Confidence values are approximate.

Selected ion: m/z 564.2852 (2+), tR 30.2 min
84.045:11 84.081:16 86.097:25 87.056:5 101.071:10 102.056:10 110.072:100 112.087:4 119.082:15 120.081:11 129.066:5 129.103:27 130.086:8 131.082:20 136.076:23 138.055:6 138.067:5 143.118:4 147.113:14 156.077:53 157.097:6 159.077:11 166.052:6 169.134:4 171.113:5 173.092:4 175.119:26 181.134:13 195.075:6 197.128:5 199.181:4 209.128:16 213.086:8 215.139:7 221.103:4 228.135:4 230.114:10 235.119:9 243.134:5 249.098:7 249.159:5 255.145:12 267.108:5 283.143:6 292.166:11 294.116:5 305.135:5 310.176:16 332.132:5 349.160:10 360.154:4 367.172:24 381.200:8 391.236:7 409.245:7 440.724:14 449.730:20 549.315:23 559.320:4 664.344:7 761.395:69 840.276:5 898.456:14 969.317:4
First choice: TQHPDFVQR
ID confidence: 0.99
Modified residues: none
Calculated mass: 1126.5520 Da
Precursor error: +3.4 ppm
Share of listed intensity explained: 47%
Bonds covered: 5 of 8
Neutral mass: 1126.556 Da
Residues whose order the peaks leave open: T1-Q2, F6-Q8
Fragment annotation: 84.045: Q-NH3 immonium | 101.071: Q immonium | 110.072: H immonium | 112.087: R-NH3 immonium | 120.081: F immonium | 175.119: y1 | 213.086: b2-NH3 | 228.135: int VQ | 230.114: b2 | 235.119: int HP | 349.160: b3-H2O | 360.154: int PDF | 367.172: b3 | 381.200: y6 2+ | 440.724: y7-H2O 2+ | 449.730: y7 2+ | 549.315: y4 | 664.344: y5 | 761.395: y6 | 898.456: y7

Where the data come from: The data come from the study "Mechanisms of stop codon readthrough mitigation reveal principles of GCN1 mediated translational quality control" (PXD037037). Organisms in this study: Caenorhabditis elegans and Homo sapiens. Protein digestion was performed with trypsin. Spectra were recorded on Q Exactive HF using HCD fragmentation.